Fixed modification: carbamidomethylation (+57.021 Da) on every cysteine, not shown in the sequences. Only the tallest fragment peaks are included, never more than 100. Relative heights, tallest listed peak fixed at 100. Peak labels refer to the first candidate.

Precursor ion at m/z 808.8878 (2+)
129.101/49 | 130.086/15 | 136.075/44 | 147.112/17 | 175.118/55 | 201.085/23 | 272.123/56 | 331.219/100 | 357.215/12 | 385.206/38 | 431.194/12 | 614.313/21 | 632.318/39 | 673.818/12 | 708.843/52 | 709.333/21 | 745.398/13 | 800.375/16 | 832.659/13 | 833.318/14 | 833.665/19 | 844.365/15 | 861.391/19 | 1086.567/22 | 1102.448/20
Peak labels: 175.118 = y1, 331.219 = y2, 632.318 = y4, 861.391 = y7, 708.843 = y12(2+), 201.085 = b2, 272.123 = b3, 385.206 = b4, 614.313 = y4-H2O, 844.365 = y7-NH3, 1102.448 = y9-NH3, 800.375 = prec-NH3(2+)
Candidates, best first: {"AEALIEEGGDWDRR": "99%"}
Modified residues: none; Chemical formula: C68H105N21O25; Cleavages seen: 7 of 13; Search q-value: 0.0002; Protein match: 26S proteasome non-ATPase regulatory subunit 6 (100123673, A0A7M7LK01); Residues: 164-177; Neutral mass: 1615.761 Da

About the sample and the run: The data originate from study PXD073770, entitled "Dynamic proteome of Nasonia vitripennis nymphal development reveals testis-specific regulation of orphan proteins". Taxon: Nasonia vitripennis. Protein cleavage by trypsin. Run on Q Exactive HF.